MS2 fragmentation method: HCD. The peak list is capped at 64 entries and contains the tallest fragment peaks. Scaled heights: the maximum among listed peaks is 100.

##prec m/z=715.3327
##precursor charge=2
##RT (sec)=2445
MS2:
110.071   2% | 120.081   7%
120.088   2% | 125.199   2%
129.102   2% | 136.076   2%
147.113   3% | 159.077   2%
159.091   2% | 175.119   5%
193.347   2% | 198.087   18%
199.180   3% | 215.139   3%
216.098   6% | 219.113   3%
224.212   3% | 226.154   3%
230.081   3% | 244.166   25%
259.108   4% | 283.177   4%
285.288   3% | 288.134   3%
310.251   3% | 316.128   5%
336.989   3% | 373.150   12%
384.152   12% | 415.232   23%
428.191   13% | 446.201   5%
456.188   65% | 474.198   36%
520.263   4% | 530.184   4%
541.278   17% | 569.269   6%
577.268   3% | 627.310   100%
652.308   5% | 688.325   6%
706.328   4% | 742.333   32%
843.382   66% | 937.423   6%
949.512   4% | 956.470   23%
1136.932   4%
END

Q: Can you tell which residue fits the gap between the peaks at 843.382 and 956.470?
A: Peak-to-peak difference 113.088; matches leucine or isoleucine (L/I), residue mass 113.084.

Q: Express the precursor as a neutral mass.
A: First m/z − 1.00728, then × 2: 1428.651 Da.

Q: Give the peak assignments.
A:
147.113 → y(1) +K
244.166 → y(2) +P
415.232 → y(4) +GN
627.310 → y(6) +PD
742.333 → y(7) +D
843.382 → y(8) +T
956.470 → y(9) +L
259.108 → b(2) +(-17.03)-QF
316.128 → b(3) +G
373.150 → b(4) +G
474.198 → b(5) +T
688.325 → b(7) +LT
129.102 → y(1)-H2O
226.154 → y(2)-H2O
520.263 → y(10)-H2O^2
456.188 → b(5)-H2O
569.269 → b(6)-H2O
288.134 → a(3)
446.201 → a(5)
706.328 → precursor-H2O^2
159.077 → internal-GT
198.087 → internal-GGT-H2O
215.139 → internal-TL
216.098 → internal-GGT
384.152 → internal-PDGN
120.081 → imm(F)

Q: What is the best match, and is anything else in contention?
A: (-17.03)-QFGGTLTDPDGNPK - almost certain

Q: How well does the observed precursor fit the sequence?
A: With a calculated m/z of 715.3333, the error comes to -0.9 ppm.

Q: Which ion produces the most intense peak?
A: m/z 627.310 is labelled y(6), which refers to the last 6 residues (PDGNPK), charge 1+.

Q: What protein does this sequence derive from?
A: SEC14-like protein 3 (SEC14L3, Q9UDX4), residues 240 to 253.

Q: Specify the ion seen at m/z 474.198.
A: The signal at m/z 474.198 is annotated b(5): the first 5 residues (QFGGT), charge 1+.